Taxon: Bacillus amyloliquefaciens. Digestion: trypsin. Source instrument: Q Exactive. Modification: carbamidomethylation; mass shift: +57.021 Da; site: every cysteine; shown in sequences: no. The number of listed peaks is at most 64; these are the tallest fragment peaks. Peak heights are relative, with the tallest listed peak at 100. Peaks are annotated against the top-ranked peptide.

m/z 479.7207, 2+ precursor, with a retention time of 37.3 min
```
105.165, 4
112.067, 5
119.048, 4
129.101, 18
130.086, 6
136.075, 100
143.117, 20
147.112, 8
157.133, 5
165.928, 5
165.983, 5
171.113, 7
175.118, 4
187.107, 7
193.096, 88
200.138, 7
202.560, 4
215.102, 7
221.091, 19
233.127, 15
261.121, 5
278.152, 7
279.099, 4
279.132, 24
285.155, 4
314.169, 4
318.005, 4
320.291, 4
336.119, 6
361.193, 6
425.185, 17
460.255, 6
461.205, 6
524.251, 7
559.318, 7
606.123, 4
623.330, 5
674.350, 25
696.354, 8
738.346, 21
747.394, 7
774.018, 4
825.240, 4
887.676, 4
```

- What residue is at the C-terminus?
  Lysine (K).

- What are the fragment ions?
  imm Y 136.08, a_2 193.10, y_6-CH4SO 674.35, y_6 738.35, b_2 221.09, y_1-H2O 129.10, y_3 425.19, y_1 147.11, int. DV-CO 187.11, int. DV 215.10, y_4 524.25, y_2 278.15, y_1-NH3 130.09, int. DVVM(ox) 461.21, b_3 336.12, y_4-CH4SO 460.26, y_2-NH3 261.12, y_5 623.33, int. DVV 314.17

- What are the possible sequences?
    GYDVVM(ox)MK (confidence 95%)

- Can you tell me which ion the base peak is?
  The ion at m/z 136.075 is imm Y, corresponding to the immonium ion of tyrosine.

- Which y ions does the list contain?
  y1, y2, y3, y4, y5 and y6.

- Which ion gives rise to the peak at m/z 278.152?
  mz=278.152; ion=y_2; description=the last 2 residues (MK), charge 1+